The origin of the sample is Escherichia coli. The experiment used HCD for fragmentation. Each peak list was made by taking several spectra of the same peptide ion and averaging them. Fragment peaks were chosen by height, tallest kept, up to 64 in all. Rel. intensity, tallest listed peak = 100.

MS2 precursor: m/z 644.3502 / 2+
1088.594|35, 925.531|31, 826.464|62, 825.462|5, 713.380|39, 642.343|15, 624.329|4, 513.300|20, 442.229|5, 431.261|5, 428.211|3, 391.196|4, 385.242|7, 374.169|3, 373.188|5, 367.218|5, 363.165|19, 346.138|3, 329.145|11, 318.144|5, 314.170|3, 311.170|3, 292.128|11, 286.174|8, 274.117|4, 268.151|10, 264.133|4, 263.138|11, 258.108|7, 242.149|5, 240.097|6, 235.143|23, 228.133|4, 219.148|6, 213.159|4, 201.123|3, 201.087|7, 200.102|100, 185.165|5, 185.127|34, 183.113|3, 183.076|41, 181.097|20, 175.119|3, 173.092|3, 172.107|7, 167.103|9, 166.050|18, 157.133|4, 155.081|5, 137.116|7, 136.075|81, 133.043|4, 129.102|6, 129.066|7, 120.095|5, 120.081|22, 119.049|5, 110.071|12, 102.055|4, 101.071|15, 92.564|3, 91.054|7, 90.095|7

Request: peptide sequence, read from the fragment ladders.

The precursor ion (m/z 644.3502, charge 2+) has a neutral mass of 1286.686 Da.

y series, reading in from the C-terminus, initial value water plus a proton (19.018):
y1 185.127: +166.109 = R(+10.01)
y2 286.174: +101.047 = T
y3 385.242: +99.068 = V
y4 513.300: +128.058 = Q
y5 642.343: +129.043 = E
y6 713.380: +71.037 = A
y7 826.464: +113.084 = L/I
y8 925.531: +99.067 = V
y9 1088.594: +163.063 = Y
The whole peptide (MH+) lies 199.10 above the last y ion, matching maybe A + Q; order not shown

b ladder, read from the N-terminal end, beginning with a proton (1.007):
b2 200.102: +199.095 = maybe A + Q; order not shown
b3 363.165: +163.063 = Y

These steps get as far as [199.095 Da]YVLAEQVTR[Label:13C(6)15N(4)], leaving the gaps open. L stands for leucine or isoleucine, which have the same mass.

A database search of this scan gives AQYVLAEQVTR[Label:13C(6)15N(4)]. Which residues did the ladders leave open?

The gap of 199.095 is AQ, calculated 199.096.
The whole peptide comes to 1286.686 Da, against 1286.686 measured.

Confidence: 0.99
Fragment assignments: immonium Q (101.07) | immonium E (102.06) | immonium Y (136.08) | a2 (172.11) | internal-AE-CO (173.09) | b2-NH3 (183.08) | internal-VT-H2O (183.11) | y1 (185.13) | internal-VL-CO (185.17) | b2 (200.10) | internal-AE (201.09) | internal-VT (201.12) | internal-VL (213.16) | internal-QV (228.13) | internal-YV-CO (235.14) | internal-EQ-H2O (240.10) | internal-EQ (258.11) | internal-YV (263.14) | internal-QY-CO (264.13) | y2 (286.17) | internal-QY (292.13) | internal-LAE (314.17) | internal-AEQ (329.15) | b3-NH3 (346.14) | b3 (363.17) | y3 (385.24) | internal-QYV (391.20) | internal-AEQV (428.21) | internal-LAEQ (442.23) | y4 (513.30) | y5-H2O (624.33) | y5 (642.34) | y6 (713.38) | y7 (826.46) | y8 (925.53) | y9 (1088.59)